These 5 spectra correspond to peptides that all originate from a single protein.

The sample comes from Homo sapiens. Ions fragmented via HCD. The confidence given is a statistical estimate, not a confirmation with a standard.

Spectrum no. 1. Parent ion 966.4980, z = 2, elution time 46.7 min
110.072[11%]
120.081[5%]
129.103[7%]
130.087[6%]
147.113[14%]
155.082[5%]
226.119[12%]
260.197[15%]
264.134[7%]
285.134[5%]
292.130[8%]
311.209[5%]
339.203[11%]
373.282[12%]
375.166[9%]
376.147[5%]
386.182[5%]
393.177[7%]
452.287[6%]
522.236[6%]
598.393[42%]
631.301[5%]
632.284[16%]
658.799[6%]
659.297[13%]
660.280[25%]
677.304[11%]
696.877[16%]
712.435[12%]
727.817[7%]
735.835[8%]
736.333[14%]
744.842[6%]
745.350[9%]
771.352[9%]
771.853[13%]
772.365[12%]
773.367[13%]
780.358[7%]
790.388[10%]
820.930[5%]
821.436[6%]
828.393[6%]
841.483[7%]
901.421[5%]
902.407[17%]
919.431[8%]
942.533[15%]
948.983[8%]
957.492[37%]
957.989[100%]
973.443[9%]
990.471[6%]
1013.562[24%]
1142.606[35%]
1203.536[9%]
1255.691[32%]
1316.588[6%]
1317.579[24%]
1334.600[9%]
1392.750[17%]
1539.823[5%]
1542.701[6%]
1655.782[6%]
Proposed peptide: QYTFHLEATENPGALIK [secure]
Ion assignments: 110.072 (immonium H), 120.081 (immonium F), 129.103 (y1-H2O+), 130.087 (y1-NH3+), 147.113 (y1+), 155.082 (int. PG), 226.119 (int. PGA), 260.197 (y2+), 264.134 (a2+), 285.134 (int. FH), 292.130 (b2+), 339.203 (int. PGAL), 373.282 (y3+), 375.166 (b3-H2O+), 376.147 (b3-NH3+), 386.182 (int. TFH), 393.177 (b3+), 452.287 (int. PGALI), 522.236 (b4-H2O+), 598.393 (y6+), 658.799 (b11-H2O++), 659.297 (b5-H2O+), 660.280 (b5-NH3+), 677.304 (b5+), 696.877 (y13++), 712.435 (y7+), 735.835 (b13-H2O++), 736.333 (b13-NH3++), 744.842 (b13++), 771.352 (b14-H2O++), 771.853 (b14-NH3++), 773.367 (b6-NH3+), 780.358 (b14++), 790.388 (b6+), 820.930 (y15++), 821.436 (y15++ isotope), 828.393 (b15-NH3++), 841.483 (y8+), 901.421 (b7-H2O+), 902.407 (b7-NH3+), 919.431 (b7+), 942.533 (y9+), 957.492 (parent-H2O++), 957.989 (parent-NH3++), 973.443 (b8-NH3+), 990.471 (b8+), 1013.562 (y10+), 1142.606 (y11+), 1203.536 (b10-NH3+), 1255.691 (y12+), 1316.588 (b11-H2O+), 1317.579 (b11-NH3+), 1334.600 (b11+), 1392.750 (y13+), 1539.823 (y14+), 1542.701 (b14-NH3+), 1655.782 (b15-NH3+)

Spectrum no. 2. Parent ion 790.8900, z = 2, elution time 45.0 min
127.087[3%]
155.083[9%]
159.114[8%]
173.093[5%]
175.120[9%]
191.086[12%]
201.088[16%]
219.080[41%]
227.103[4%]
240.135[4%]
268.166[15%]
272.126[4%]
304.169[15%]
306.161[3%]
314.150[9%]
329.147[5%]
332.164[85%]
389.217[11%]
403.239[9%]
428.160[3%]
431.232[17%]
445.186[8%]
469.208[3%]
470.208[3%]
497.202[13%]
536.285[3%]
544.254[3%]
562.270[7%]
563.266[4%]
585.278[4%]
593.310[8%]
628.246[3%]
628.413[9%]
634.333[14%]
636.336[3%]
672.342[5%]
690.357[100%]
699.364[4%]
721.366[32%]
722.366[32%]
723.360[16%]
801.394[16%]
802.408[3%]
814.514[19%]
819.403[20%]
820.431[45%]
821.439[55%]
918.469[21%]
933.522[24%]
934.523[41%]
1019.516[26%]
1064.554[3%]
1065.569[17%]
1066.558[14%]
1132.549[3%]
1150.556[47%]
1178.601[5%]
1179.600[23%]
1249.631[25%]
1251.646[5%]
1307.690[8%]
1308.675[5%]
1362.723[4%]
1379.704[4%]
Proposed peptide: M(ox)ALVMTVEPGFGGQK [probable]
Ion assignments: 155.083 (b2-CH4SO+), 191.086 (a2+), 219.080 (b2+), 227.103 (int. EP), 268.166 (b3-CH4SO+), 304.169 (a3+), 314.150 (b3-H2O+), 332.164 (b3+), 389.217 (y4+), 403.239 (a4+), 431.232 (b4+), 536.285 (y5+), 544.254 (b5-H2O+), 562.270 (b5+), 593.310 (y6+), 690.357 (y7+), 801.394 (y8-H2O+), 819.403 (y8+), 918.469 (y9+), 1019.516 (y10+), 1132.549 (y11-H2O+), 1150.556 (y11+), 1249.631 (y12+), 1362.723 (y13+)
Probably co-isolated: AEAGANMIVSGSAIMR [z=2] - 175.120 (y1+), 201.088 (b2+), 272.126 (b3+), 306.161 (y2+), 329.147 (b4+), 634.333 (y6+), 721.366 (y7+), 820.431 (y8+), 933.522 (y9+), 1064.554 (y10+), 1178.601 (y11+)

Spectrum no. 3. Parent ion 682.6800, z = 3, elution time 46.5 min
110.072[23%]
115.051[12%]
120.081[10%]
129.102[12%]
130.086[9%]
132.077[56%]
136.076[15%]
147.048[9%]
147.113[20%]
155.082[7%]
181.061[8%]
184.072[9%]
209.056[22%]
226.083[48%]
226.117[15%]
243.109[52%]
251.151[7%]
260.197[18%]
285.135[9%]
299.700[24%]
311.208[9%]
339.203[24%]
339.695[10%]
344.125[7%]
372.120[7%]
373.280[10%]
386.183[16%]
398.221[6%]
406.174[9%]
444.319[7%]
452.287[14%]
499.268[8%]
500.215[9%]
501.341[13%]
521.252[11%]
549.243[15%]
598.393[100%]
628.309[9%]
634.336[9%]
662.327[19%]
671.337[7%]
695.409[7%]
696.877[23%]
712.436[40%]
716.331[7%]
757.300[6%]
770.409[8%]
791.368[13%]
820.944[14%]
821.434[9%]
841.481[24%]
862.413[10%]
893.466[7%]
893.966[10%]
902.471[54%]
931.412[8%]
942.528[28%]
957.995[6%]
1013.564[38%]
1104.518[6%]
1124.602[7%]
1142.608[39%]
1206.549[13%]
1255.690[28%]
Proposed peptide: NQYTFHLEATENPGALIK [secure]
Ion assignments: 110.072 (immonium H), 120.081 (immonium F), 129.102 (y1-H2O+), 130.086 (y1-NH3+), 136.076 (immonium Y), 147.113 (y1+), 155.082 (int. PG), 226.083 (b2-NH3+), 226.117 (int. PGA), 243.109 (b2+), 251.151 (int. HL), 260.197 (y2+), 285.135 (int. FH), 299.700 (y6++), 339.203 (int. PGAL), 373.280 (y3+), 386.183 (int. TFH), 398.221 (int. FHL), 406.174 (b3+), 444.319 (y4+), 452.287 (int. PGALI), 499.268 (int. TFHL), 501.341 (y5+), 549.243 (int. YTFH), 598.393 (y6+), 695.409 (y7-NH3+), 696.877 (y13++), 712.436 (y7+), 770.409 (y14++), 820.944 (y15++), 841.481 (y8+), 893.466 (y16-H2O++), 893.966 (y16-NH3++), 902.471 (y16++), 942.528 (y9+), 957.995 (y17-NH3++), 1013.564 (y10+), 1104.518 (b9+), 1124.602 (y11-H2O+), 1142.608 (y11+), 1255.690 (y12+)

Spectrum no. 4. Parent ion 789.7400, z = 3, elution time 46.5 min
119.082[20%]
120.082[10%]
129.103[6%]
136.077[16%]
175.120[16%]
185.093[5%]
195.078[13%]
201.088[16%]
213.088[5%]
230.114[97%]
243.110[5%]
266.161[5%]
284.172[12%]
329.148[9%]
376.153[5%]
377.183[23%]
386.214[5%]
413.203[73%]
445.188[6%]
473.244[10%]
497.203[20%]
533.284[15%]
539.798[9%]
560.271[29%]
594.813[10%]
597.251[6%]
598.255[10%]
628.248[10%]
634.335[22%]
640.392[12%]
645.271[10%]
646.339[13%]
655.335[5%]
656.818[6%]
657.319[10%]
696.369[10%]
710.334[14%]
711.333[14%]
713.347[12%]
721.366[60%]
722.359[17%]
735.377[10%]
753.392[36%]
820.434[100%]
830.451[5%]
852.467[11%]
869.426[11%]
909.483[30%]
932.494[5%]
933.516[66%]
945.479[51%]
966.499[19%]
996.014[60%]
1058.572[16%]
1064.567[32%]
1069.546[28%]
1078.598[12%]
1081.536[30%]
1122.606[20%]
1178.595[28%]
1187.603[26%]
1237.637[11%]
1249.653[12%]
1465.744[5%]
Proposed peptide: RTQFPSLDIEVDGGVGPDTVHK [secure]
Ion assignments: 120.082 (immonium F), 129.103 (y1-H2O+), 266.161 (y2-H2O+), 284.172 (y2+), 329.148 (int. VDGG), 377.183 (int. TQF), 386.214 (b3+), 413.203 (int. PSLD), 473.244 (b8++), 533.284 (b4+), 655.335 (y13++), 696.369 (y6+), 735.377 (y7-H2O+), 753.392 (y7+), 830.451 (b7+), 852.467 (y8+), 869.426 (y17++), 909.483 (y9+), 945.479 (b8+), 966.499 (y10+), 1058.572 (b9+), 1081.536 (y11+), 1187.603 (b10+)

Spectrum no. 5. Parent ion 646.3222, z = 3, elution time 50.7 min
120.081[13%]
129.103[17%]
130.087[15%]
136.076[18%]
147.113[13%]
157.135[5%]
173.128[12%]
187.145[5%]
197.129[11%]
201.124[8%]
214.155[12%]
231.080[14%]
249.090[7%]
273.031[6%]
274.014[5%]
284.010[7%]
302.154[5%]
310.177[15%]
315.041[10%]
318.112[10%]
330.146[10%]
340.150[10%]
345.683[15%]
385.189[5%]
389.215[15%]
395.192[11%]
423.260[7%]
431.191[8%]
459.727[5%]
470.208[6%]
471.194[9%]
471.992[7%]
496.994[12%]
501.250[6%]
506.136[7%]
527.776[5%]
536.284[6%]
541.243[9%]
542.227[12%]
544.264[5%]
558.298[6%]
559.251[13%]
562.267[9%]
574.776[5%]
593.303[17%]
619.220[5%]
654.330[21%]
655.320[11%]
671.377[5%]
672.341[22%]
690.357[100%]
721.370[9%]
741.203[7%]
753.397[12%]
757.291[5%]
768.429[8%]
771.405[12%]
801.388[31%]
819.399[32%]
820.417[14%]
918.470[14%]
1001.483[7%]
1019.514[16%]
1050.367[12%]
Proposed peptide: QIDMALVM(ox)TVEPGFGGQK [secure]
Ion assignments: 120.081 (immonium F), 129.103 (y1-H2O+), 130.087 (y1-NH3+), 147.113 (y1+), 173.128 (int. TV-CO), 201.124 (int. TV), 214.155 (a2+), 231.080 (int. M(ox)T-H2O), 249.090 (int. M(ox)T), 318.112 (int. DMA), 340.150 (b3-NH3+), 345.683 (y7++), 389.215 (y4+), 431.191 (int. EPGF), 470.208 (b4-H2O+), 471.194 (b4-NH3+), 501.250 (y10-H2O++), 536.284 (y5+), 541.243 (b5-H2O+), 542.227 (b5-NH3+), 559.251 (b5+), 574.776 (y11-H2O++), 593.303 (y6+), 654.330 (b6-H2O+), 655.320 (b6-NH3+), 672.341 (b6+), 690.357 (y7+), 753.397 (b7-H2O+), 771.405 (b7+), 801.388 (y8-H2O+), 819.399 (y8+), 918.470 (y9+), 1001.483 (b9-H2O+), 1019.514 (y10+)

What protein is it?
Ribulose-phosphate 3-epimerase (RPE, Q96AT9).

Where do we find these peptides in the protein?
NQYTFHLEATENPGALIK (89-106), QYTFHLEATENPGALIK (90-106), QIDMALVMTVEPGFGGQK (134-151), MALVMTVEPGFGGQK (137-151), RTQFPSLDIEVDGGVGPDTVHK (164-185).

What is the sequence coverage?
25%, that is 58 of 228 residues.